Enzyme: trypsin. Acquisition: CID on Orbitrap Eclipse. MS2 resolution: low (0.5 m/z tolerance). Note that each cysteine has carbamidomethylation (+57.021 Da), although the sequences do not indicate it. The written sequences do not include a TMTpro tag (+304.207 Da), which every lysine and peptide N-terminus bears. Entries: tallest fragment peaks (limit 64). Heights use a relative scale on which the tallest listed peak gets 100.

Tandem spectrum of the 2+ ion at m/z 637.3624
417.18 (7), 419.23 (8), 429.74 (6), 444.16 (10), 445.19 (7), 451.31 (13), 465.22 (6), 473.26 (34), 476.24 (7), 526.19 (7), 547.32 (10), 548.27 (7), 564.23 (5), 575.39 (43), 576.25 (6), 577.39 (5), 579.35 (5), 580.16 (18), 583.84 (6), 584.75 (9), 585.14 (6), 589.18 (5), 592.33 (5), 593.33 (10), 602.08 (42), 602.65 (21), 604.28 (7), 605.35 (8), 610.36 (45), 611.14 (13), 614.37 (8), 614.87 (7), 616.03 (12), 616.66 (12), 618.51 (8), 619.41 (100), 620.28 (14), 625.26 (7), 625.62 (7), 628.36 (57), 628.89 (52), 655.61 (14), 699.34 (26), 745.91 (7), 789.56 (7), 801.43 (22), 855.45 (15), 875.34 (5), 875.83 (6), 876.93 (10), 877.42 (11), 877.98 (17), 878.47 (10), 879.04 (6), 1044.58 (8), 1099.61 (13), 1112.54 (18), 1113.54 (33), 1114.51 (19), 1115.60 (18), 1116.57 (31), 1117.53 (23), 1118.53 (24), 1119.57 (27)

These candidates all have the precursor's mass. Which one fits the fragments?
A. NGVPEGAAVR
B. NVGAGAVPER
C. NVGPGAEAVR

Choice A, NGVPEGAAVR.

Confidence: 0.99
Fragment assignments:
  473.26 y5
  699.34 y7
  855.45 y9
  419.23 b1
  476.24 b2
  575.39 b3
  801.43 b5
  1099.61 b9
  547.32 a3
  628.36 parent-H2O²⁺
  576.25 b3 13C